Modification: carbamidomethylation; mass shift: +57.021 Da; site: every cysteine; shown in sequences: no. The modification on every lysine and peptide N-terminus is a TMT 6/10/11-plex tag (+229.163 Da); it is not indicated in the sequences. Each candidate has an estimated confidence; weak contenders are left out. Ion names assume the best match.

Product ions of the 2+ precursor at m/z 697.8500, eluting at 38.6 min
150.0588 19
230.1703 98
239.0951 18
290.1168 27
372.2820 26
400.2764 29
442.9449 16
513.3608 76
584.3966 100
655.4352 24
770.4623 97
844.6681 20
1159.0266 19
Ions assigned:
ion	m/z
y1 +M	150.0588
b2 +GI	400.2764
b3 +L	513.3608
b4 +A	584.3966
b5 +A	655.4352
b6 +D	770.4623
y3-H2O	290.1168
a2	372.2820
tag ion	230.1703
Proposed peptide: GILAADESTGTM (confidence 99%)
PTMs: only the fixed ones | Chemical formula: C55[13C]4H100N13[15N]O22S | Monoisotopic mass: 1393.6962 Da | Intensity explained: 87% | Source protein: Fructose-bisphosphate aldolase B (aldob, Q8JH71) | Position in protein: 29-40 | Organism: Danio rerio | Termini: one end was not made by the enzyme | Residues the ladder does not order: G1-I2, E7-T11

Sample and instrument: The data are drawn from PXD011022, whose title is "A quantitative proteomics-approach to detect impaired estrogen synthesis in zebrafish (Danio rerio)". Taxon: Danio rerio. Sample details: material: liver; time: 21 days exposure. Protease: trypsin. Measurements were performed with Q Exactive as the instrument.